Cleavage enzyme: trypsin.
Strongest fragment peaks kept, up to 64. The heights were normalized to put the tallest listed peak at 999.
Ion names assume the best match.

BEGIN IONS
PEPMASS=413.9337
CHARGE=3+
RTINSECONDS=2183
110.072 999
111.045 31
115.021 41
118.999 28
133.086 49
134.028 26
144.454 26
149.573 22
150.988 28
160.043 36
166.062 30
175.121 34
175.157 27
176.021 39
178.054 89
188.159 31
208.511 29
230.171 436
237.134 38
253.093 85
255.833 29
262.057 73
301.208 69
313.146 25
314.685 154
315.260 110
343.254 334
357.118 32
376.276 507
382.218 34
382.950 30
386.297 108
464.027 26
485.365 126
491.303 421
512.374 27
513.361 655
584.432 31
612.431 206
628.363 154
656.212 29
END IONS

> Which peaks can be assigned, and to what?
- y1 +K(tmt), 376.276
- y2 +D, 491.303
- y3 +H, 628.363
- y3 2+, 314.685
- b1 +(tmt)-L, 343.254
- b3 +AV, 513.361
- b4 +V, 612.431
- a1, 315.260
- a2, 386.297
- a3, 485.365
- a4, 584.432
- VH internal, 237.134
- HD internal, 253.093
- immonium H, 110.072
- intact tag, 230.171

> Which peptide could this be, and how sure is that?
1. (tmt)-LAVVHDK(tmt): 90%

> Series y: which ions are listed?
y1, y2 and y3.